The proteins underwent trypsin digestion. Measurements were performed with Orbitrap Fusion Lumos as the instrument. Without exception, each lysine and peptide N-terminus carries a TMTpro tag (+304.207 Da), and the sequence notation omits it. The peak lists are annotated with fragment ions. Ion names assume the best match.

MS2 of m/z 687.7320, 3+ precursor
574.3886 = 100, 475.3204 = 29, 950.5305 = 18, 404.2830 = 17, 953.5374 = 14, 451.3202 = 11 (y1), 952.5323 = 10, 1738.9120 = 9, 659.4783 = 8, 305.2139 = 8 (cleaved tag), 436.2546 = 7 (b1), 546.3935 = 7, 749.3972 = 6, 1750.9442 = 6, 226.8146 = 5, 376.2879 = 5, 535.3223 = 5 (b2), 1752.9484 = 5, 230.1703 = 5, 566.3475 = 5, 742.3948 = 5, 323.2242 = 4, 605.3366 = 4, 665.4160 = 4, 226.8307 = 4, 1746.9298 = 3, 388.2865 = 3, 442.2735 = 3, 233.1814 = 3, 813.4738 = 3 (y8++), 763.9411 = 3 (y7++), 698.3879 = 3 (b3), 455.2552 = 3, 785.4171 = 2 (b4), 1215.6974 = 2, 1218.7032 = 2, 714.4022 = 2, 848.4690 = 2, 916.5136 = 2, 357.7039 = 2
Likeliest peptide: MVYSYTEKK
Match probability: 0.90
Mods: only the fixed ones | Molecular formula: C76[13C]21H156N14[15N]6O25S | Calculated mass: 2060.1798 Da | Mass error: -2.7 ppm | Measured neutral mass: 2060.174 Da